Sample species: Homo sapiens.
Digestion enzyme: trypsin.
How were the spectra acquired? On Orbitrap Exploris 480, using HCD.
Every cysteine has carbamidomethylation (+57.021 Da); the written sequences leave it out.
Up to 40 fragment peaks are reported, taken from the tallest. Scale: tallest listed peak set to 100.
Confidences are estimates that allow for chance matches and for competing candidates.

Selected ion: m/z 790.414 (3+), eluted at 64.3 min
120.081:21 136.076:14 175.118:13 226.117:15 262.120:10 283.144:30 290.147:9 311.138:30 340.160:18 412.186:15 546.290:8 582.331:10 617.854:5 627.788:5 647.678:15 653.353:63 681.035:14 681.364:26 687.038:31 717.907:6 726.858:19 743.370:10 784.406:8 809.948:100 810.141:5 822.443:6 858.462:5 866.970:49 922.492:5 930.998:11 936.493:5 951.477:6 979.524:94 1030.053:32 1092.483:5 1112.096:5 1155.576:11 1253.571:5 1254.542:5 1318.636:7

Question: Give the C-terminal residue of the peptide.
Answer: Arginine, i.e. R.

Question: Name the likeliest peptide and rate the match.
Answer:
1) FYTPQNPSSLAPAPLRPLEDR (secure)

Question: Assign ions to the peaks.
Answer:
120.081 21 immonium F
136.076 14 immonium Y
175.118 13 y1
226.117 15 internal-PQ
262.120 10 unassigned
283.144 30 a2
290.147 9 y2
311.138 30 b2
340.160 18 internal-PQN
412.186 15 b3
546.290 8 unassigned
582.331 10 y10(2+)
617.854 5 y11(2+)
627.788 5 unassigned
647.678 15 unassigned
653.353 63 y18(3+)
681.035 14 unassigned
681.364 26 unassigned
687.038 31 y19(3+)
717.907 6 y13(2+)
726.858 19 unassigned
743.370 10 unassigned
784.406 8 p-H2O(3+)
809.948 100 y15(2+)
810.141 5 unassigned
822.443 6 unassigned
858.462 5 y16-NH3(2+)
866.970 49 y16(2+)
922.492 5 y17-NH3(2+)
930.998 11 y17(2+)
936.493 5 unassigned
951.477 6 unassigned
979.524 94 y18(2+)
1030.053 32 y19(2+)
1092.483 5 unassigned
1112.096 5 unassigned
1155.576 11 unassigned
1253.571 5 unassigned
1254.542 5 unassigned
1318.636 7 unassigned